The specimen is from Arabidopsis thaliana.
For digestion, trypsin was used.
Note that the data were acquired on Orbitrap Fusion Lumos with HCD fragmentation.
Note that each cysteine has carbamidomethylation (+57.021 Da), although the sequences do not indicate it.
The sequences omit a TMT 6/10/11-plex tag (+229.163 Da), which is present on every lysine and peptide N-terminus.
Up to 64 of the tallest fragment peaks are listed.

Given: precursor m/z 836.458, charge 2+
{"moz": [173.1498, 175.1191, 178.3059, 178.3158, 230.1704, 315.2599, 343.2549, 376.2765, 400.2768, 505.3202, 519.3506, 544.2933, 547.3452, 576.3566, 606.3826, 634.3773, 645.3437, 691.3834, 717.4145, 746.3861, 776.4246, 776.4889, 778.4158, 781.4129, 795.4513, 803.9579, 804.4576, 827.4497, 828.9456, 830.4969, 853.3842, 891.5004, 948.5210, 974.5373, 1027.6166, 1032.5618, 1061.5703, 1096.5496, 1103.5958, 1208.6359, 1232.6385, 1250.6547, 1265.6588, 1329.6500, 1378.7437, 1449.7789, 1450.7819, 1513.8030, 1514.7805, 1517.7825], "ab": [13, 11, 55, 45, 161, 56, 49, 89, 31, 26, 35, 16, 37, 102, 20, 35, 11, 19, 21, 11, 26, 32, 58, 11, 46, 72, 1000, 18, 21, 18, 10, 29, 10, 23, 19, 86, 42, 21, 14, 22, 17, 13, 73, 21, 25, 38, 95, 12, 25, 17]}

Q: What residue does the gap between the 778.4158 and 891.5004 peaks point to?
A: The difference is 113.0846, which corresponds to leucine or isoleucine (L/I), residue mass 113.0841.

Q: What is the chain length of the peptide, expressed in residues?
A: 11 amino acid residues.

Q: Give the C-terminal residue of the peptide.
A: K, lysine.

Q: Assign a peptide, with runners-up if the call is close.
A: IGFSM(ox)ISDAEK
Conf.: 99%

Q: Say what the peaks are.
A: cleaved tag at 230.1704; a1 at 315.2599; b1 at 343.2549; y1 at 376.2765; b2 at 400.2768; y2 at 505.3202; a3 at 519.3506; b3 at 547.3452; y3 at 576.3566; a4 at 606.3826; b4 at 634.3773; y4 at 691.3834; b5-CH4SO at 717.4145; y5 at 778.4158; b5 at 781.4129; prec-CH4SO++ at 804.4576; prec-H2O++ at 827.4497; b6-CH4SO at 830.4969; y6 at 891.5004; y7-CH4SO at 974.5373; b8-CH4SO at 1032.5618; y8-CH4SO at 1061.5703; b8 at 1096.5496; b9-CH4SO at 1103.5958; y9-CH4SO at 1208.6359; b10-CH4SO at 1232.6385; y10-CH4SO at 1265.6588; y10 at 1329.6500

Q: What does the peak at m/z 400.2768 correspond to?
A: That peak, m/z 400.2768, is b2: the first 2 residues (IG), charge 1+.